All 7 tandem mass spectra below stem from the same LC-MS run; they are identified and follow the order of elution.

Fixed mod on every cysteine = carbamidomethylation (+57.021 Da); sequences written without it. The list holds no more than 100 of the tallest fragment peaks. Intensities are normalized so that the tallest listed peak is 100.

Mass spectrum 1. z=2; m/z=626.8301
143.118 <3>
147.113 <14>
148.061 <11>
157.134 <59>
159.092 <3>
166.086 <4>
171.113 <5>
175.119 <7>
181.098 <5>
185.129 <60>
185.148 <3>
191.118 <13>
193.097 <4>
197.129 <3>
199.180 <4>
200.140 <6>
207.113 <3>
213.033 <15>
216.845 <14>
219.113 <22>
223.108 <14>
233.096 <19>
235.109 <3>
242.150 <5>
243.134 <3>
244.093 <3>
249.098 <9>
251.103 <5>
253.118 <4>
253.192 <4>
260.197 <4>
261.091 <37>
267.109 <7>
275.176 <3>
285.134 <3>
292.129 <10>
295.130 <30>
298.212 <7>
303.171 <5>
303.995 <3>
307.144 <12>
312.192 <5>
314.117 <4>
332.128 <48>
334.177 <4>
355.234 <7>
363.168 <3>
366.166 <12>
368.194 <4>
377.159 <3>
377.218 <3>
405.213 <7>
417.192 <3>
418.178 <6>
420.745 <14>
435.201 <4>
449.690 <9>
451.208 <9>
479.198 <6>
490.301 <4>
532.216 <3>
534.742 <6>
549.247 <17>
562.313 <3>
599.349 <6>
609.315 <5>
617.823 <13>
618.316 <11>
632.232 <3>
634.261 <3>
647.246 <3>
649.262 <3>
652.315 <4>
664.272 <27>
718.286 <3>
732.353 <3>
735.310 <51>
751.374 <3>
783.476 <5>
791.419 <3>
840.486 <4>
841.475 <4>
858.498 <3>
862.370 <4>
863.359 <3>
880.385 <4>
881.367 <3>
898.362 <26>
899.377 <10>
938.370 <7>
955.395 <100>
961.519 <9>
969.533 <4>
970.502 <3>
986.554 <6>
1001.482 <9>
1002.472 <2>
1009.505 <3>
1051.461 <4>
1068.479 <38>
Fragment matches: 147.113 -> y1 +K; 260.197 -> y2 +I; 858.498 -> y7; 986.554 -> y8 +Q; 562.313 -> y9++ +H; 267.109 -> b2 +EH; 880.385 -> b7; 840.486 -> y7-H2O; 841.475 -> y7-NH3; 420.745 -> y7-H2O++; 969.533 -> y8-NH3; 249.098 -> b2-H2O; 377.159 -> b3-H2O; 634.261 -> b5-H2O; 862.370 -> b7-H2O; 863.359 -> b7-NH3; 617.823 -> prec-H2O++; 618.316 -> prec-NH3++
Call: EHQQELDIIK
Conf.: 0.90
Alternatives: none found
Modified residues: none
Error: -0.2 ppm
Matched intensity: 11%
Precursor neutral mass: 1251.646 Da
Residues whose order the peaks leave open: Q4-D7
Probably mixed in: ALLGYADNQCK (2+), giving 185.129 -> b2; 298.212 -> b3; 307.144 -> y2; 355.234 -> b4; 435.201 -> y3; 549.247 -> y4; 664.272 -> y5; 735.310 -> y6; 955.395 -> y8; 1068.479 -> y9

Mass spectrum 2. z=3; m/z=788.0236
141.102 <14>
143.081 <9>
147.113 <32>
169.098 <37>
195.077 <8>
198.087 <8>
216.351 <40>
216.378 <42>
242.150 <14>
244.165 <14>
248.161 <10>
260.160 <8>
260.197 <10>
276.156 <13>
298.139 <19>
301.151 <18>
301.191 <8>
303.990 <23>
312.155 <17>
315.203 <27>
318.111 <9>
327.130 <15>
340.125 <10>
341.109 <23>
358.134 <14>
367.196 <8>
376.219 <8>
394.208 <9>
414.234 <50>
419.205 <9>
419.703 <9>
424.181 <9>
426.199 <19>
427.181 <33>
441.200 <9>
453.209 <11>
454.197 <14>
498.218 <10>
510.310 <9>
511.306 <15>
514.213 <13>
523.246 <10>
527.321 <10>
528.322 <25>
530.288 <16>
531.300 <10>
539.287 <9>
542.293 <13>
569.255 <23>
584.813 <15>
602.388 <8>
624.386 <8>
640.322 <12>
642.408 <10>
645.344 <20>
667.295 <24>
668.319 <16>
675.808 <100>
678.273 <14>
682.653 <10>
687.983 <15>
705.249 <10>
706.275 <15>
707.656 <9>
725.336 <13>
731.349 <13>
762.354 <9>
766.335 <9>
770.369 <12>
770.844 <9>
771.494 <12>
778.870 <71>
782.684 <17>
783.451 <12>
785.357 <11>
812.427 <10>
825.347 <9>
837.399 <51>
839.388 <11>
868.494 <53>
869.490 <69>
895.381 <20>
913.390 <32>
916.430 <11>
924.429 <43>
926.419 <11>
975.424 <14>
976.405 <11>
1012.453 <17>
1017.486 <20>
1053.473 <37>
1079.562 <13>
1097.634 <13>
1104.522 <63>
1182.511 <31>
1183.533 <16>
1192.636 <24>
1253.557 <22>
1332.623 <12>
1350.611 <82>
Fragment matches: 147.113 -> y1 +K; 276.156 -> y2 +E; 837.399 -> y7; 419.205 -> y7++; 924.429 -> y8 +S; 1053.473 -> y9 +E; 1182.511 -> y10 +E; 1253.557 -> y11 +A; 1350.611 -> y12 +P; 675.808 -> y12++; 725.336 -> y13++ +V; 913.390 -> b9; 1012.453 -> b10 +V; 667.295 -> y12-NH3++; 327.130 -> b3-H2O; 424.181 -> b4-H2O; 523.246 -> b5-H2O; 895.381 -> b9-H2O; 298.139 -> internal PAE; 312.155 -> internal PVD; 427.181 -> internal PAEE; 441.200 -> internal PVDE; 498.218 -> internal PVDEG; 514.213 -> internal PAEES; 569.255 -> internal PVDEGA
Call: ESQPVDEGAVPAEESPTFSEEK
Conf.: 0.90
Alternatives: none found
Modified residues: none
Error: -0.3 ppm
Matched intensity: 35%
Precursor neutral mass: 2361.049 Da
Residues whose order the peaks leave open: E1-A9, P16-E20

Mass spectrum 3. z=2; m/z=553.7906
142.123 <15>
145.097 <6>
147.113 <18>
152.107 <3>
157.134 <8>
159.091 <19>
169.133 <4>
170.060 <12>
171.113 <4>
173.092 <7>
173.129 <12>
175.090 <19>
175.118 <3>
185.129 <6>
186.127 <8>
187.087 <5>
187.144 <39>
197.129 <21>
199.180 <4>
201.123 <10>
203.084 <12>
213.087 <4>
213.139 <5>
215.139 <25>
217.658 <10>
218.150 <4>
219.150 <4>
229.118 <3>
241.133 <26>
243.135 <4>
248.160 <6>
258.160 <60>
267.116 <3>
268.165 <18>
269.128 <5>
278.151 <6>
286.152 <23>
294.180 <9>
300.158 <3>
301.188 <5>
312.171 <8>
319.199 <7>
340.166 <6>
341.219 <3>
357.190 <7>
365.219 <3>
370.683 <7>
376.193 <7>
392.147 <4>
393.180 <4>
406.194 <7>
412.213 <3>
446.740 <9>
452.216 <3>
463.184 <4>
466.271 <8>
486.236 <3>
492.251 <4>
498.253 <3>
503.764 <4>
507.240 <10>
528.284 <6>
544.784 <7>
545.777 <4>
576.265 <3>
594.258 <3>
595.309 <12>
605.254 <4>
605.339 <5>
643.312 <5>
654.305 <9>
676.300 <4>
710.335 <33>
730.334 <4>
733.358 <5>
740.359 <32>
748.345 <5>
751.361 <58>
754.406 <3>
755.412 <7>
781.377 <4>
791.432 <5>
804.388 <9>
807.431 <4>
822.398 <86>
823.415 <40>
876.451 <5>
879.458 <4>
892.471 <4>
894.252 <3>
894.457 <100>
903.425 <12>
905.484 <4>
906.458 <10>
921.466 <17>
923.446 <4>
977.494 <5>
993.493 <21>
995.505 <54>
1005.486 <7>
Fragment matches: 147.113 -> y1 +K; 278.151 -> y2 +M; 393.180 -> y3 +D; 492.251 -> y4 +V; 605.339 -> y5 +L; 791.432 -> y7 +SV; 906.458 -> y8 +D; 993.493 -> y9 +S; 201.123 -> b2 +IS; 173.129 -> a2; 544.784 -> prec-H2O++
Call: ISDSVLVDMK
Conf.: 0.90
Alternatives: none found
Modified residues: none
Error: -2.0 ppm
Matched intensity: 9%
Precursor neutral mass: 1105.567 Da
Residues whose order the peaks leave open: S4-V5
Probably mixed in: WVAPFTSGDK (2+), giving 286.152 -> b2; 357.190 -> b3; 406.194 -> y4; 507.240 -> y5; 654.305 -> y6; 751.361 -> y7; 822.398 -> y8; 921.466 -> y9

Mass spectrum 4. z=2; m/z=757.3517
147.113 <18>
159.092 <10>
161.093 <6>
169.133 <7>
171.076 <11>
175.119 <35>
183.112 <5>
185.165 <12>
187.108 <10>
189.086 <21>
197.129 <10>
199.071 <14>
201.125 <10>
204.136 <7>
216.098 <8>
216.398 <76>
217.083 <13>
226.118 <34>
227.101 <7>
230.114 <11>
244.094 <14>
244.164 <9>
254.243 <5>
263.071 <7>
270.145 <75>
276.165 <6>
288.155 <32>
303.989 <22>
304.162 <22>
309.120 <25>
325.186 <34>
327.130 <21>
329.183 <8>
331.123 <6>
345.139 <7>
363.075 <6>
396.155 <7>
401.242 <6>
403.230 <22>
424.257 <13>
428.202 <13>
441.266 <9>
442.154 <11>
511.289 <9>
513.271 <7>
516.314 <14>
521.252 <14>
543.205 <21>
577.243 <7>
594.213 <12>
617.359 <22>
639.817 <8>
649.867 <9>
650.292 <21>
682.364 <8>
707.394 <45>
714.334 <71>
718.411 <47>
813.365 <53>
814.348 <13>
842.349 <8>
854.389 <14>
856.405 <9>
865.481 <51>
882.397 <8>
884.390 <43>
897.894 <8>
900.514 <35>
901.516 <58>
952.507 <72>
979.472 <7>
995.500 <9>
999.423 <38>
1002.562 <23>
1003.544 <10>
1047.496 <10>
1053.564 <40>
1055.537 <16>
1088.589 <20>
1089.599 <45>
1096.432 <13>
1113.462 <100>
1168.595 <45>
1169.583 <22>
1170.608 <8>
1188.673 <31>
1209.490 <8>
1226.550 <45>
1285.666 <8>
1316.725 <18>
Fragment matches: 175.119 -> y1 +R; 276.165 -> y2 +T; 521.252 -> y4 +NM; 650.292 -> y5 +E; 813.365 -> y6 +Y; 884.390 -> y7 +A; 999.423 -> y8 +D; 1113.462 -> y9 +N; 1226.550 -> y10 +L; 189.086 -> b2 +TS; 288.155 -> b3 +V; 401.242 -> b4 +L; 1096.432 -> y9-NH3; 171.076 -> b2-H2O; 270.145 -> b3-H2O; 161.093 -> a2
Call: TSVLNDAYENMTR
Conf.: 0.99
Alternatives: none found
Modified residues: none
Error: +0.7 ppm
Matched intensity: 27%
Precursor neutral mass: 1512.689 Da
Residues whose order the peaks leave open: T1-S2, N10-M11
Probably mixed in: VPQVSTPTLVEVSR (2+), giving 197.129 -> b2; 325.186 -> b3; 424.257 -> b4; 511.289 -> b5; 900.514 -> y8; 1088.589 -> y10

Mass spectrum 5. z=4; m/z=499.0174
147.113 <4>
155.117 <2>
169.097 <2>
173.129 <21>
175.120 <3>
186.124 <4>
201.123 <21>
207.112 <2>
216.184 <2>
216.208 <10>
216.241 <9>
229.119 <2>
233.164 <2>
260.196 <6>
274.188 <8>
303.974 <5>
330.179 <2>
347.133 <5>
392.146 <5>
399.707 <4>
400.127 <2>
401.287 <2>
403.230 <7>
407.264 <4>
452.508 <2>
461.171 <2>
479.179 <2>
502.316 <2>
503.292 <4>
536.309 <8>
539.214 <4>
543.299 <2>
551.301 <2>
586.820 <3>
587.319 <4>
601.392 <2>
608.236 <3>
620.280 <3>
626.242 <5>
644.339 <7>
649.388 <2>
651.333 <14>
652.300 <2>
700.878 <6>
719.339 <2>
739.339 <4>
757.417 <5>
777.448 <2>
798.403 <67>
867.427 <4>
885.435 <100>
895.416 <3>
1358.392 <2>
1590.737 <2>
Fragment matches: 175.120 -> y1 +R; 274.188 -> y2 +V; 403.230 -> y3 +E; 543.299 -> y9++; 586.820 -> y10++ +S; 644.339 -> y11++ +D; 700.878 -> y12++ +L; 757.417 -> y13++ +I; 798.403 -> y7-H2O; 399.707 -> y7-H2O++; 186.124 -> a2; 587.319 -> y10++ isotope
Call: NVEHILDSLRNEGIEVR
Conf.: 0.99
Alternatives: none found
Modified residues: none
Error: +0.8 ppm
Matched intensity: 30%
Precursor neutral mass: 1992.040 Da
Residues whose order the peaks leave open: N1-H4, L9-I14
Probably mixed in: ISFDEFIK (2+), giving 147.113 -> y1; 201.123 -> b2; 260.196 -> y2; 407.264 -> y3; 536.309 -> y4; 651.333 -> y5; 885.435 -> y7

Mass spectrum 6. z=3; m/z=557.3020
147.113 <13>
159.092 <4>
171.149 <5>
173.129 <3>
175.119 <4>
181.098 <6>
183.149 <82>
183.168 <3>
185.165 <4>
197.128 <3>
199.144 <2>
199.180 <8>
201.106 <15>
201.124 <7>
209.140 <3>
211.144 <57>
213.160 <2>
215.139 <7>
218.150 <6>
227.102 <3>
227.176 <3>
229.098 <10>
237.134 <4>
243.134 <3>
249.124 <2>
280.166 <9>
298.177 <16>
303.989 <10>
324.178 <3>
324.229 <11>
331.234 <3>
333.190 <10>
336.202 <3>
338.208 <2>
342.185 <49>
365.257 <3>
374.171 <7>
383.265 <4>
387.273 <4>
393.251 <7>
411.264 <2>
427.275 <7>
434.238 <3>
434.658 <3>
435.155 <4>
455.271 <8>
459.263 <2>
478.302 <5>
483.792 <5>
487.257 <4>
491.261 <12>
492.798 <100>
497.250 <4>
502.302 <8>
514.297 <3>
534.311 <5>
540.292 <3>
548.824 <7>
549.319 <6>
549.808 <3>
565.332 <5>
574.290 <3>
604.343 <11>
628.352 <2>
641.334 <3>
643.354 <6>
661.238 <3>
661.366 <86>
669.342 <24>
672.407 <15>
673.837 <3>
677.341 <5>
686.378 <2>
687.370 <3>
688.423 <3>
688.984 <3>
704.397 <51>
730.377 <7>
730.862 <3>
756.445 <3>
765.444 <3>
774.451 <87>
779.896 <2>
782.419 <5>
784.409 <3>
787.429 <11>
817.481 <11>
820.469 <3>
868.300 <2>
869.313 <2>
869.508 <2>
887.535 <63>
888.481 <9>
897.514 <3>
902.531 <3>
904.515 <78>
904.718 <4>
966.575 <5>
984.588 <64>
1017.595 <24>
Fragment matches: 175.119 -> y1 +R; 387.273 -> y3 +VL; 502.302 -> y4 +D; 672.407 -> y6 +GL; 787.429 -> y7 +D; 888.481 -> y8 +T; 237.134 -> b2 +HV; 336.202 -> b3 +V; 540.292 -> b5 +FG; 669.342 -> b6 +E; 782.419 -> b7 +I; 209.140 -> a2
Call: HVVFGEITDGLDVLR
Conf.: 0.90
Alternatives: none found
Modified residues: none
Error: +0.4 ppm
Matched intensity: 8%
Precursor neutral mass: 1668.884 Da
Residues whose order the peaks leave open: H1-V2, F4-G5, G10-L11, V13-L14

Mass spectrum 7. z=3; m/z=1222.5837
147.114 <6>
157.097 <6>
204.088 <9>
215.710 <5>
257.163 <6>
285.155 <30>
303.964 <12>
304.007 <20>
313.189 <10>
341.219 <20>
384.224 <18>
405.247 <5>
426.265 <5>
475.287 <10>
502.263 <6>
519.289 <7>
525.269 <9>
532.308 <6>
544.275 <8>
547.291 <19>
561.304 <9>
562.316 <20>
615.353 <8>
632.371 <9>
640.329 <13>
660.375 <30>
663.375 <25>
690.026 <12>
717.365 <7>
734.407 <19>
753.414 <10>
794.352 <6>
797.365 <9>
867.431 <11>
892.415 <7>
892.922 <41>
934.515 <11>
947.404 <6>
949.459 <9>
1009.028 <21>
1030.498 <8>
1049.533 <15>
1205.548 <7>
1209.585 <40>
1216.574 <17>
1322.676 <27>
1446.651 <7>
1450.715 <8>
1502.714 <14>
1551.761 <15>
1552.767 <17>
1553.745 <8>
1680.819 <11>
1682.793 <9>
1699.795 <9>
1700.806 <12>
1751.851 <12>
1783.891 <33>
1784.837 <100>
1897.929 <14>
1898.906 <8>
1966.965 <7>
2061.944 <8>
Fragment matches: 147.114 -> y1 +K; 475.287 -> y4 +SLQ; 562.316 -> y5 +S; 663.375 -> y6 +T; 734.407 -> y7 +A; 934.515 -> y9 +SL; 1049.533 -> y10 +D; 525.269 -> y10++; 1209.585 -> y11 +C; 1322.676 -> y12 +L; 1450.715 -> y13 +Q; 1551.761 -> y14 +T; 1680.819 -> y15 +E; 1751.851 -> y16 +A; 1966.965 -> y19 +GSA; 426.265 -> b4; 753.414 -> b7 +PET; 1699.795 -> b15; 257.163 -> y2-H2O; 717.365 -> y7-NH3; 867.431 -> y16-H2O++; 1682.793 -> b15-NH3; 1216.574 -> prec-H2O+++; 313.189 -> internal PSK; 640.329 -> internal PSKPET; 1552.767 -> y14 isotope; 1700.806 -> b15 isotope
Call: LPSKPETPFEESDEIGSAAETQLCDSLATSSLQK
Conf.: 0.90
Alternatives: none found
Modified residues: only the fixed ones
Error: -0.2 ppm
Matched intensity: 40%
Precursor neutral mass: 3664.729 Da
Residues whose order the peaks leave open: L1-K4, P5-T7, P8-I15, G16-A18, S26-L27, S31-Q33

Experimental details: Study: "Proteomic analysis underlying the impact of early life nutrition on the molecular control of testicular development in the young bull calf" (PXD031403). In terms of species, the sample is from Bos taurus. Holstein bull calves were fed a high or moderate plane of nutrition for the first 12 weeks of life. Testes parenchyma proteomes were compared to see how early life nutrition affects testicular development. Conditions of this sample: material: testes parenchyma. Proteolytic enzyme: trypsin. Measured on Q Exactive (HCD).